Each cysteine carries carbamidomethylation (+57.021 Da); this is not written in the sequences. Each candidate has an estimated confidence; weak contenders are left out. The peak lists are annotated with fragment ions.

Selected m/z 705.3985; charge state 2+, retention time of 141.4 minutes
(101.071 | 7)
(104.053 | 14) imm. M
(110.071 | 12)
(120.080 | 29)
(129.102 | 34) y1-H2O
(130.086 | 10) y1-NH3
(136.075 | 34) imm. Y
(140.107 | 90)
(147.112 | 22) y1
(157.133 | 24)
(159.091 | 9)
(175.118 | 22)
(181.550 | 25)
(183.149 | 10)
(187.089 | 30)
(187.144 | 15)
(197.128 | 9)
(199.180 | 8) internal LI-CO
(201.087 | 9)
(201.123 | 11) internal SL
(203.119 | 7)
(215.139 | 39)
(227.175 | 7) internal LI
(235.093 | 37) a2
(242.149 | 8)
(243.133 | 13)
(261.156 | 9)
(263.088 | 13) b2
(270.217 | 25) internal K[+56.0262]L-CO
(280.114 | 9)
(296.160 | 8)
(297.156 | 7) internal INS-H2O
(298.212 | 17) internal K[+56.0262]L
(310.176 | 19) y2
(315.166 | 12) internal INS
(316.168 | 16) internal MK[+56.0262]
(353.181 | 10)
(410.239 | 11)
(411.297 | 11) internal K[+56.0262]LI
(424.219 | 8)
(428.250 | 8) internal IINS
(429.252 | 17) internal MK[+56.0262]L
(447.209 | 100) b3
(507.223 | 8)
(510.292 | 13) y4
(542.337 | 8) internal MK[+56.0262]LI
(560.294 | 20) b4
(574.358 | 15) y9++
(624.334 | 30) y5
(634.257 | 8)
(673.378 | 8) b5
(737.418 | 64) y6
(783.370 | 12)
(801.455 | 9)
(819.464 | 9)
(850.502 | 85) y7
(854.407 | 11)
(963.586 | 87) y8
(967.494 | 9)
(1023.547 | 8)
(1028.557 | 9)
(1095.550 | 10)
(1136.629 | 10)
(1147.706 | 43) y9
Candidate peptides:
* MMK[+56.0262]LIINSLYK 0.90
Mass error: +0.2 ppm; Bond coverage: 8 of 10; Neutral mass: 1408.782 Da; Residues whose order the peaks leave open: S8-L9

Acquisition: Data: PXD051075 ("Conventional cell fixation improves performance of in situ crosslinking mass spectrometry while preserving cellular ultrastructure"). Species listed for the study: Escherichia coli and Homo sapiens. Experimental condition: strain: A549; material: cells; treatment: no fixation; dose: 1 mM labeling reagent; time: 30 min labeling; medium: Ham's F-12K with 10% FBS. Proteolysis was carried out with trypsin. These are HCD spectra acquired on Orbitrap Eclipse.